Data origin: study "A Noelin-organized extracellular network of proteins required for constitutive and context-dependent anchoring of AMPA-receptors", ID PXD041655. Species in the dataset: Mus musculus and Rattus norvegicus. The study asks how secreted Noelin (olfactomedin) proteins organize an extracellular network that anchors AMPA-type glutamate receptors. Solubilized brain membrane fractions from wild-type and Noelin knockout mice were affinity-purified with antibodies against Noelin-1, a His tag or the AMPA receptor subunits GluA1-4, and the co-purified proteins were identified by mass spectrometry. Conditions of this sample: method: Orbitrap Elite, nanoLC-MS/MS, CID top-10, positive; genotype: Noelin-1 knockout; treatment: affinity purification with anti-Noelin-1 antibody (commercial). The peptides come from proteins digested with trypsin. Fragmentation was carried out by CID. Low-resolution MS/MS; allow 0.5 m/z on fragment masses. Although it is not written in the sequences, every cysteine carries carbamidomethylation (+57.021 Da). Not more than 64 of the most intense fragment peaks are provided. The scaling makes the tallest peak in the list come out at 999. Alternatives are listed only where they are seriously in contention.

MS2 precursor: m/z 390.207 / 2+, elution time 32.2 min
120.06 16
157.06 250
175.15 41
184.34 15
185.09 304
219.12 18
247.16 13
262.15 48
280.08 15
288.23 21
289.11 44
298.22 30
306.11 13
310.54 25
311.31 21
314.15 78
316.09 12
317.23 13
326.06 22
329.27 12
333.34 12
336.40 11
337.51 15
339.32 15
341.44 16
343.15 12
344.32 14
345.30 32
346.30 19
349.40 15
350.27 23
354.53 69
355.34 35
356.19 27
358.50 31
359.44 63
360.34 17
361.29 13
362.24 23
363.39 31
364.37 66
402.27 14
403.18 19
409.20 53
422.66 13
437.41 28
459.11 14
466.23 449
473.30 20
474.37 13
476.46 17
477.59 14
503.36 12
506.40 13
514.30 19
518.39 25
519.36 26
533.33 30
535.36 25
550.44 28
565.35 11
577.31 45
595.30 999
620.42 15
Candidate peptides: {"AIEGFSR": "99%"}
PTMs: none | Molecular formula: C34H54N10O11 | Theoretical neutral mass: 778.3974 Da | Explained intensity: 66% | Bonds covered: 5 of 6 | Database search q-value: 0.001 | Observed mass: 778.399 Da
Peaks accounted for:
- 595.30: y_5
- 466.23: y_4
- 185.09: b_2
- 157.06: y_1-H2O or a_2
- 314.15: b_3
- 409.20: y_3
- 262.15: y_2
- 175.15: y_1
- 298.22: y_5++
- 518.39: b_5